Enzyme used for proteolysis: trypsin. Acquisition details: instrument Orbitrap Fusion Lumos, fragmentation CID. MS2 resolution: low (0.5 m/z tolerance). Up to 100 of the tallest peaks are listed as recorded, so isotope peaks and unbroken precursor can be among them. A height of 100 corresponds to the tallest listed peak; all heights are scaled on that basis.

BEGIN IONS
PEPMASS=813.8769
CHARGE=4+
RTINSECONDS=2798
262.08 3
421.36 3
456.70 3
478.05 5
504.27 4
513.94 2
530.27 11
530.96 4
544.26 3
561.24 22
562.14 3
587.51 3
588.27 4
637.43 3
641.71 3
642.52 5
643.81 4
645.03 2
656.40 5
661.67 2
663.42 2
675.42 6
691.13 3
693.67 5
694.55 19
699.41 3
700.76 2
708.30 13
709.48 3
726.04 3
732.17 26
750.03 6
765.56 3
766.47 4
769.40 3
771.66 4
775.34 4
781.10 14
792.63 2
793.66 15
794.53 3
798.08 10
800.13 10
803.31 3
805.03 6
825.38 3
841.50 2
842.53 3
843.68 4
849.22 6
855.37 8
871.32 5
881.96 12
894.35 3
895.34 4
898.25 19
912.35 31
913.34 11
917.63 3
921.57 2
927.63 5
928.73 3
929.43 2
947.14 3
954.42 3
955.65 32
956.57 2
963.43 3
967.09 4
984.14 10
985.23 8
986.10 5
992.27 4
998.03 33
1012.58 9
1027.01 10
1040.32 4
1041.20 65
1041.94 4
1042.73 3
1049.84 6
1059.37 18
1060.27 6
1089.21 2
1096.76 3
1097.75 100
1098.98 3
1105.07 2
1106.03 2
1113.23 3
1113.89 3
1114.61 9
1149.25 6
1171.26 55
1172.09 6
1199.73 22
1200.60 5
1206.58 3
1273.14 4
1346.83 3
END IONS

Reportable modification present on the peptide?
Yes, the peptide is modified: a TMT 6/10/11-plex tag on the N-terminus, oxidation on M9 and oxidation on M25.

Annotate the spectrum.
y2 +SR: 262.08
y4 +NQ: 504.27
y5 +G: 561.24
y6 +M(+15.99): 708.30
y7 +F: 855.37
y8 +G: 912.35
y9 +F: 1059.37
y9^2: 530.27
b16^2: 881.96
b17^2 +F: 955.65
b18^2 +G: 984.14
b19^2 +G: 1012.58
b20^2 +G: 1041.20
b21^2 +L: 1097.75
b22^2 +F: 1171.26
b23^2 +G: 1199.73
y15-H2O^2 or y15-NH3^2: 793.66
y5 M+1: 562.14
y6 M+1: 709.48
y8 M+1: 913.34
y9 M+1: 1060.27

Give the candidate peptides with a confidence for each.
(+229.16)-EGSGGGGGM(+15.99)DDIFSHIFGGGLFGFM(+15.99)GNQSR - confident

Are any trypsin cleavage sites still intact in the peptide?
Missed cleavages: none.

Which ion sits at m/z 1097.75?
The peak at m/z 1097.75 belongs to b21^2, i.e. the first 21 residues (EGSGGGGGMDDIFSHIFGGGL), charge 2+.